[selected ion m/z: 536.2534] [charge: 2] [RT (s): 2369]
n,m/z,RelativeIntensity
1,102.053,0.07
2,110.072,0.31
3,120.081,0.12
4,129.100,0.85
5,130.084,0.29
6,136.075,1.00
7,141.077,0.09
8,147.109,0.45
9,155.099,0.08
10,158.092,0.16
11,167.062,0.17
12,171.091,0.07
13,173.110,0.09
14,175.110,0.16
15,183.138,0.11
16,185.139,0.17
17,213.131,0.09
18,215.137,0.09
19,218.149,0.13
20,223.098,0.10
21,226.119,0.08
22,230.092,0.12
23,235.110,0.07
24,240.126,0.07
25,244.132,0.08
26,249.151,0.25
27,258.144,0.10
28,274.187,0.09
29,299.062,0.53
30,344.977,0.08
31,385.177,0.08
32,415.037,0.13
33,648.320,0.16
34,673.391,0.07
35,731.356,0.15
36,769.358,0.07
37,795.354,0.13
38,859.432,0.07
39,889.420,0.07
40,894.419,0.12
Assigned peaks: y2+ +AK at 218.149, y6+ at 648.320, y7+ +M[+15.9949] at 795.354, y1-NH3+ at 130.084, y7-CH4SO+ at 731.356, y8-CH4SO+ at 894.419, immonium Y at 136.075
Best match: IYM[+15.9949]SDDLAK
Confidence: 0.90
Other candidates: n/a
Formula: C46H74N10O17S
Theoretical neutral mass: 1070.4954 Da
Bonds covered: 3 of 8
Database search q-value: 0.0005
Measured neutral mass: 1070.492 Da
Order not fixed by the main ion series: I1-Y2, S4-L7, A8-K9

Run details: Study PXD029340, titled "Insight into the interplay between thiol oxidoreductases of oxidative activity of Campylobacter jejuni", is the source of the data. Derived from Campylobacter jejuni subsp. jejuni 81116. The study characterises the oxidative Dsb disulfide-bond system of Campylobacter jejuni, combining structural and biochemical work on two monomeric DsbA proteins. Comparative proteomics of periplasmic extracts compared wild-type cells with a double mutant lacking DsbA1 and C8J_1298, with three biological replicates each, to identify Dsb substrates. Peptides were generated by digestion with trypsin. The instrument was Q Exactive.